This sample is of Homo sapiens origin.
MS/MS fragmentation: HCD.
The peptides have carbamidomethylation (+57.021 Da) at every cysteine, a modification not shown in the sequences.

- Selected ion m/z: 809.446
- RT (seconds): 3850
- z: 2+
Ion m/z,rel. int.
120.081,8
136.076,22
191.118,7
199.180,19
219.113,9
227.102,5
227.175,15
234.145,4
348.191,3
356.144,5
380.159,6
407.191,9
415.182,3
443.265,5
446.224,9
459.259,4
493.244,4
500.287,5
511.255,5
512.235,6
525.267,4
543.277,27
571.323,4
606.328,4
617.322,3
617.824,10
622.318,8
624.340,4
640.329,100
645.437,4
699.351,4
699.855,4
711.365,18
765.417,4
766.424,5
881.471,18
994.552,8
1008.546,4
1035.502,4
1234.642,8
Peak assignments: 234.145 = y2 +SK | 446.224 = y4 +PD | 543.277 = y5 +P | 640.329 = y6 +P | 711.365 = y7 +A | 881.471 = y9 +GL | 994.552 = y10 +L | 227.175 = b2 +II | 624.340 = b5 +YSF | 525.267 = y5-H2O | 622.318 = y6-H2O | 459.259 = b4-H2O | 606.328 = b5-H2O | 199.180 = a2 | 348.191 = SFL internal | 407.191 = PPPD internal | 511.255 = IYSF internal | 120.081 = Imm-F | 136.076 = Imm-Y
Candidate sequences:
  IIYSFLGLAPPPDSK (near certain)
PTMs: none; Chemical formula: C78H120N16O21; Monoisotopic mass: 1616.8814 Da; Matched intensity: 72%; Backbone bonds with an ion: 8 of 14; Organism: Homo sapiens